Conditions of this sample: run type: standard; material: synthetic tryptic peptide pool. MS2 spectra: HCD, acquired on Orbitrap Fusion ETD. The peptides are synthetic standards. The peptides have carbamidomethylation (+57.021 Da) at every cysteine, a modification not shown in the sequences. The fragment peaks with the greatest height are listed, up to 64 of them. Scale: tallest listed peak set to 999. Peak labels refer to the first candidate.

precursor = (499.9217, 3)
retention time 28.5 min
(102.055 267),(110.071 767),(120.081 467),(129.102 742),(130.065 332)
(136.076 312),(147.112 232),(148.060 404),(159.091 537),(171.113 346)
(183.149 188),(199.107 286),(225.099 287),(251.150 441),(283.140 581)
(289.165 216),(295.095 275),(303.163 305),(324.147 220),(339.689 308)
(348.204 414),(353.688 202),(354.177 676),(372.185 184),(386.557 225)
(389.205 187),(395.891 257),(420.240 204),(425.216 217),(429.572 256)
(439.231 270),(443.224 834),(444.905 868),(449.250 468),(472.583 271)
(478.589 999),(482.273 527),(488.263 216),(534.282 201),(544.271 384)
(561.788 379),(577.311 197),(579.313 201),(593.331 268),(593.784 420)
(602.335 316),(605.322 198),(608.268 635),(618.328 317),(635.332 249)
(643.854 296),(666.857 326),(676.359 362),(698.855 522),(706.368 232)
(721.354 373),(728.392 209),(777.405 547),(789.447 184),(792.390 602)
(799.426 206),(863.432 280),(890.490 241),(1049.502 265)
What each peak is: 102.055 [imm. E]; 110.071 [imm. H]; 148.060 [y(1)]; 159.091 [imm. W]; 171.113 [a(2)]; 199.107 [b(2)]; 295.095 [y(2)]; 348.204 [int(PLH)]; 353.688 [b(6)^2]; 389.205 [b(7)^2]; 449.250 [b(4)]; 478.589 [precursor-CH4SO^3]; 534.282 [int(PLHW)]; 544.271 [y(5)-CH4SO]; 561.788 [y(10)-CH4SO^2]; 593.331 [b(11)-H2O^2]; 593.784 [y(10)^2]; 602.335 [b(11)^2]; 605.322 [int(PLHWA)]; 608.268 [y(5)]; 635.332 [b(5)]; 666.857 [y(12)-CH4SO^2]; 676.359 [int(PLHWAA)]; 698.855 [y(12)^2]; 706.368 [b(6)]; 721.354 [y(6)]; 728.392 [y(7)-CH4SO]; 777.405 [b(7)]; 792.390 [y(7)]; 799.426 [y(8)-CH4SO]; 863.432 [y(8)]; 890.490 [b(8)]; 1049.502 [y(9)]
Sequence: TPLHWAAIKGQM(+15.99)E
Probability: 0.99
Runners-up: n/a
Molecular formula: C67H104N18O19S
Monoisotopic mass: 1496.7446 Da
Mass error: -0.9 ppm
Intensity explained: 53%
Bonds covered: 10 of 12
Peptide ends: one end was not made by the enzyme